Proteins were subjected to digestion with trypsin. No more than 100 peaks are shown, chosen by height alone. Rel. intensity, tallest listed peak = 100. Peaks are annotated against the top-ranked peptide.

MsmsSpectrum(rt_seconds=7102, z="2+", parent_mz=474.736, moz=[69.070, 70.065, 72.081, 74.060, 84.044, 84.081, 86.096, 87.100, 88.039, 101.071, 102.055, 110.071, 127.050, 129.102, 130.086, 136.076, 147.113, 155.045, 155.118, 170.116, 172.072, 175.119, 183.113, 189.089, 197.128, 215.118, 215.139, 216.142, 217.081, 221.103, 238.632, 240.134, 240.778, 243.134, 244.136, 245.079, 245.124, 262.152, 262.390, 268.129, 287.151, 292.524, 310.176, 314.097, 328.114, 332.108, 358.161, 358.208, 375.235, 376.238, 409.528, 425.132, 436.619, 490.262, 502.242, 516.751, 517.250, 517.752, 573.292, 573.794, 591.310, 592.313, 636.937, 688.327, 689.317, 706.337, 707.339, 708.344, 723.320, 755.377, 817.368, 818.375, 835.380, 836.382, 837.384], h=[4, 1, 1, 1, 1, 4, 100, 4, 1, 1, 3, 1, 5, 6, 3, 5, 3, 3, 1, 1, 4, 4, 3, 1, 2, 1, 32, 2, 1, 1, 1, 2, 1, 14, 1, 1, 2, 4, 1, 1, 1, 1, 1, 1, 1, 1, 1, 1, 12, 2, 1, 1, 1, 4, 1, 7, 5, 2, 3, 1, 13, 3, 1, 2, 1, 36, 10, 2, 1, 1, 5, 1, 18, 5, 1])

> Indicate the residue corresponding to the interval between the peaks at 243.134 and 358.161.
gap=115.027; residue=aspartate (D); residue mass=115.027

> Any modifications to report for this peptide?
Modifications to report: none.

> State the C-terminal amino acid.
It is arginine (R).

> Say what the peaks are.
86.096	Imm-L/I
706.337	y6
215.139	a2
835.380	y7
243.134	b2
591.310	y5
375.235	y3
707.339	y6 13C
836.382	y7 13C
817.368	y7-H2O
490.262	y4
175.119	y1
262.152	y2
87.100	Imm-L/I 13C
102.055	Imm-E
592.313	y5 13C
245.124	y2-NH3
216.142	a2 13C
688.327	y6-H2O
376.238	y3 13C
708.344	y6 13C2
358.161	b3
818.375	y7-H2O 13C
88.039	Imm-D
837.384	y7 13C2
332.108	int. DTD
217.081	int. DT
245.079	int. ED
244.136	b2 13C
358.208	y3-NH3
84.044	Imm-E-H2O
74.060	Imm-T
689.317	y6-NH3
287.151	y5-H2O++
189.089	int. DT-CO
314.097	int. DTD-H2O

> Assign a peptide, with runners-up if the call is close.
* IEDTDLSR	firm, 99%

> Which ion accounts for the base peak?
The ion Imm-L/I accounts for m/z 86.096: the immonium ion of leucine or isoleucine.

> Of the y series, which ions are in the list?
y1, y2, y3, y4, y5, y6 and y7.